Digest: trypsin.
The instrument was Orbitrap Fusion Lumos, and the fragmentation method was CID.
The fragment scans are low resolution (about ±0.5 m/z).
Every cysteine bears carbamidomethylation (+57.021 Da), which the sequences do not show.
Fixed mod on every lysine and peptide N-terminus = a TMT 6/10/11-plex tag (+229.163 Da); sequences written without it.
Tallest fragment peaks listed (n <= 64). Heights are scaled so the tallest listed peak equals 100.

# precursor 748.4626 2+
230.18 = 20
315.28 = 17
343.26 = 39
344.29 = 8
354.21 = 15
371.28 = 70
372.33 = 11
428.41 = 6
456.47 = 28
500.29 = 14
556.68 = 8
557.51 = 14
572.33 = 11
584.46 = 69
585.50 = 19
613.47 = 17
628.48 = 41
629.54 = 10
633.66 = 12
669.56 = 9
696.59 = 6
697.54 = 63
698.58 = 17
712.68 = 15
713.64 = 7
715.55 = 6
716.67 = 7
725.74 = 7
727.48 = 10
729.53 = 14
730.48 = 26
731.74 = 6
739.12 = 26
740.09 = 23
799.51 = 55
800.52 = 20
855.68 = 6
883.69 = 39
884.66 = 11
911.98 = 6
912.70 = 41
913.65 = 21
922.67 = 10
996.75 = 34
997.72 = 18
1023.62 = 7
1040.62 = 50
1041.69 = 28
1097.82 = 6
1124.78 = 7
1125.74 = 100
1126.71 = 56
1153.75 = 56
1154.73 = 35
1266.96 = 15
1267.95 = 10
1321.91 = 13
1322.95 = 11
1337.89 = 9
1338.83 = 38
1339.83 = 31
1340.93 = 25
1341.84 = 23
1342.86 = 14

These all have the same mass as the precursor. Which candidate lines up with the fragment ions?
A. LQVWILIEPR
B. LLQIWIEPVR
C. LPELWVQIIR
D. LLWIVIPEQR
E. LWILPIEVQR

Answer: B, LLQIWIEPVR. Matched b and y ions per candidate: 4 for A, 15 for B, 4 for C, 6 for D and 4 for E.

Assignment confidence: confident, 99%
Identified fragments:
mz,ion
1125.74,b(7)
371.28,y(3)
584.46,b(3)
697.54,b(4)
1153.75,y(9)
1126.71,b(7) M+1
799.51,y(6)
1040.62,y(8)
912.70,y(7)
343.26,b(1)
883.69,b(5)
1154.73,y(9) M+1
996.75,b(6)
456.47,b(2)
1041.69,y(8) M+1
913.65,y(7) M+1
800.52,y(6) M+1
585.50,b(3) M+1
997.72,b(6) M+1
613.47,y(5)
315.28,a(1)
698.58,b(4) M+1
354.21,y(3)-NH3
500.29,y(4)
1321.91,b(9)
1322.95,b(9) M+1
372.33,y(3) M+1
884.66,b(5) M+1
669.56,a(4)
1023.62,y(8)-NH3
855.68,a(5)
1097.82,a(7)
428.41,a(2)